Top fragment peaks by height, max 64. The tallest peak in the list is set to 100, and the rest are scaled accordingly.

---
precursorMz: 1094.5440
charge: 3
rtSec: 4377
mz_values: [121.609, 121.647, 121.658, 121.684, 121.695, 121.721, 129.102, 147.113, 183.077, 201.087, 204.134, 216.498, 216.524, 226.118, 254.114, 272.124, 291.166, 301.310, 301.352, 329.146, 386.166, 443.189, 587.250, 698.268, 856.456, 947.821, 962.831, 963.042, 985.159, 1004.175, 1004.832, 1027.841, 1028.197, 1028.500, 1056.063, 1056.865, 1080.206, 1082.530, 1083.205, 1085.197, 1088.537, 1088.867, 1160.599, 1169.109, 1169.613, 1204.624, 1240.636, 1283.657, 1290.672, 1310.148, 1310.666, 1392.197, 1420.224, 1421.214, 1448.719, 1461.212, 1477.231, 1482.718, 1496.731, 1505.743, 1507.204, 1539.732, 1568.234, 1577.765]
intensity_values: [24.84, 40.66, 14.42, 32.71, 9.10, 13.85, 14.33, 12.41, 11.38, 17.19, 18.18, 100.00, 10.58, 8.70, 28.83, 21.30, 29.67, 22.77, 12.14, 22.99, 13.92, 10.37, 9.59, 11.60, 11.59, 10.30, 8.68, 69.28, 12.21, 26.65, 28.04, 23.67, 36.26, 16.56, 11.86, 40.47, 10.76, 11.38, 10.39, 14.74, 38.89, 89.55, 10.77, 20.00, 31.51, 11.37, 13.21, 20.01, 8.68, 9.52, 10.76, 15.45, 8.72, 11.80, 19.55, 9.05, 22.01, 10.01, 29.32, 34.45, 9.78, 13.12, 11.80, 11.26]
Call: (+42.01)-ASAGGGGSESAAPEADRPQPRPFLIGVSGGTASGK - 90%
PTMs: acetylation on the N-terminus; Elemental formula: C138H221N43O50; Calculated monoisotopic mass: 3280.6072 Da; Precursor error: +0.9 ppm; Explained intensity: 58%; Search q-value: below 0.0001; Species: Mus musculus; Neutral mass: 3280.610 Da; Residues the ladder does not order: G7-S8, S10-A11, P13-E14, A15-D16, R17-A32
Peak labels: 129.102 (y1-H2O) | 147.113 (y1) | 183.077 (b2-H2O) | 201.087 (b2) | 204.134 (y2) | 226.118 (internal PQ) | 254.114 (b3-H2O) | 272.124 (b3) | 291.166 (y3) | 329.146 (b4) | 386.166 (b5) | 443.189 (b6) | 587.250 (b8) | 698.268 (b9-H2O) | 963.042 (y19++) | 1004.175 (y32+++) | 1027.841 (y33+++) | 1056.063 (y21++) | 1056.865 (y34+++) | 1088.537 (parent-H2O+++) | 1088.867 (parent-NH3+++) | 1160.599 (y23-NH3++) | 1169.109 (y23++) | 1169.613 (y23++ isotope) | 1204.624 (y24++) | 1283.657 (y26++) | 1420.224 (y29++) | 1448.719 (y30++) | 1477.231 (y31++) | 1496.731 (y32-H2O++) | 1505.743 (y32++) | 1539.732 (b33++) | 1568.234 (b34++)

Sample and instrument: Sample organism: Mus musculus. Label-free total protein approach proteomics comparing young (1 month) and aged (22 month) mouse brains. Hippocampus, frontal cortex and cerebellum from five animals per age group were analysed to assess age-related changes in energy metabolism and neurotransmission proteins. Experimental condition: strain: C57BL/10J; extract: SDS lysate, MED FASP LysC and trypsin digest. Cleavage enzyme: trypsin. Acquired on Q Exactive HF with HCD.